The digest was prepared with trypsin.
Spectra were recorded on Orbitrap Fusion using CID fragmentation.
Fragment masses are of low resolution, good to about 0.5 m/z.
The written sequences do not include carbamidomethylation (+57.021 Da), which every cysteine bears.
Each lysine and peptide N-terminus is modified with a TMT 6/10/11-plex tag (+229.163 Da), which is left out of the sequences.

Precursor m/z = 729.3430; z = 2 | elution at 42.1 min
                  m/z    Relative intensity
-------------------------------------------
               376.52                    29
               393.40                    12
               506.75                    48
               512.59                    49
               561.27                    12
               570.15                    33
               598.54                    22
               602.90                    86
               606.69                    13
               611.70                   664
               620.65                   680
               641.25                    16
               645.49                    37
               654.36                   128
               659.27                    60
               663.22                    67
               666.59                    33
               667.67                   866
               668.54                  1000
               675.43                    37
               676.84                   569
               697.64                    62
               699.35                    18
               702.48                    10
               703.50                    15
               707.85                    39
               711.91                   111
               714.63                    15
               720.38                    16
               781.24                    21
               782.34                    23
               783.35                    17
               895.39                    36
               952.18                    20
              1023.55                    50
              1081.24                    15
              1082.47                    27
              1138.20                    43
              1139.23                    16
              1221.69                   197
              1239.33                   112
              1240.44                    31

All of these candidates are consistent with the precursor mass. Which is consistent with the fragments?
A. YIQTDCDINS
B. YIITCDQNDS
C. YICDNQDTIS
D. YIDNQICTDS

It's C: YICDNQDTIS.

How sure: 99%
Matched peaks: 1221.69 [b(8)-H2O+], 1239.33 [b(8)+], 659.27 [y(6)-H2O+], 1023.55 [b(6)+], 895.39 [b(5)+], 1240.44 [b(8)+ iso1], 781.24 [b(4)+], 952.18 [y(8)+]